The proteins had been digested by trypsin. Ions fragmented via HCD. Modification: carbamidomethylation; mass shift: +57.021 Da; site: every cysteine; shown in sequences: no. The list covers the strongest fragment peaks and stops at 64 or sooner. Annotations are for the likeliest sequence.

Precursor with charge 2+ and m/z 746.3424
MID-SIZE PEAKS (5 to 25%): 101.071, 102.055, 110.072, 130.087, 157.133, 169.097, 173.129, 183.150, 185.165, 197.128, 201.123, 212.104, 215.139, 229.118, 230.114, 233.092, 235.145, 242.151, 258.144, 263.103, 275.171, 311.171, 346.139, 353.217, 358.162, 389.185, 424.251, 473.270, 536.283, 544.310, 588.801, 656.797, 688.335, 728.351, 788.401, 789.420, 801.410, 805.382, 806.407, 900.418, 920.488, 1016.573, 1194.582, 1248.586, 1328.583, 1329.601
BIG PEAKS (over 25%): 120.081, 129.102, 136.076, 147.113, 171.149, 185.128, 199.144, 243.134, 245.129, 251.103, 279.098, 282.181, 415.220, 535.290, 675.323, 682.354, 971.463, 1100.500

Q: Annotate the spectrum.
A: 147.113 = y1 +K | 275.171 = y2 +Q | 535.290 = y4 +PY | 682.354 = y5 +F | 900.418 = y6 +W[Dioxidation] | 971.463 = y7 +A | 1100.500 = y8 +E | 279.098 = b2 +YD | 129.102 = y1-H2O | 130.087 = y1-NH3 | 258.144 = y2-NH3 | 251.103 = a2 | 358.162 = int. DLE | 389.185 = int. PYQ | 101.071 = immonium Q | 102.055 = immonium E | 120.081 = immonium F | 136.076 = immonium Y

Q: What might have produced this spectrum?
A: YDLEAW[Dioxidation]FPYQK (90%)

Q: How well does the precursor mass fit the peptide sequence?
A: The m/z calculates to 746.3432, so the error is -1.0 ppm.

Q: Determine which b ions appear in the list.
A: b2.

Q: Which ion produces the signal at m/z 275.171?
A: The peak at m/z 275.171 is y2: the last 2 residues (QK), charge 1+.